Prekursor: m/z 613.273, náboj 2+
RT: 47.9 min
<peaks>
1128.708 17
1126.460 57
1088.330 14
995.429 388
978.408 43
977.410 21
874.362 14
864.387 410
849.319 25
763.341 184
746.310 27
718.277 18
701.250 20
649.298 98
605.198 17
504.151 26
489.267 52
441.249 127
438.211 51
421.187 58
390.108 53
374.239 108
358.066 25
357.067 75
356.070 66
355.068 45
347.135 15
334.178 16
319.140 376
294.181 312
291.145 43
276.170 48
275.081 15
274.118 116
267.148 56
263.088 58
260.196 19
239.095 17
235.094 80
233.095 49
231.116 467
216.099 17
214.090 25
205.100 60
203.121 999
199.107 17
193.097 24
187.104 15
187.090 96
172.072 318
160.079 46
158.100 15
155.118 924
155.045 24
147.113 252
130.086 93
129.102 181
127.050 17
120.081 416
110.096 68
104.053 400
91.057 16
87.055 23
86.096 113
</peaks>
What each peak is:
y1 147.113
y2 260.196
y3 374.239
y4 489.267
y5 649.298
y6 763.341
y7 864.387
y8 995.429
y9 1126.460
b2 231.116
y1-H2O 129.102
y1-NH3 130.086
y6-NH3 746.310
y8-H2O 977.410
y8-NH3 978.408
a2 203.121
internal MT-CO 205.100
internal TN 216.099
internal MT 233.095
internal MM-CO 235.094
internal MM 263.088
internal NC[Carbamidomethyl] 275.081
internal NC[Carbamidomethyl]D 390.108
internal NC[Carbamidomethyl]DN 504.151
imm. L/I 86.096
imm. N 87.055
imm. M 104.053
Rank 1: VMMTNC[Carbamidomethyl]DNLK, probability 0.50; alternatively VMMTNC[Carbamidomethyl]DNIK, probability 0.50
I/L variants: identical fragment masses.

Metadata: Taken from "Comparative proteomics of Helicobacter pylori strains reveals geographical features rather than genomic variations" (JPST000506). The sample: organism: Helicobacter pylori. The protease here was trypsin.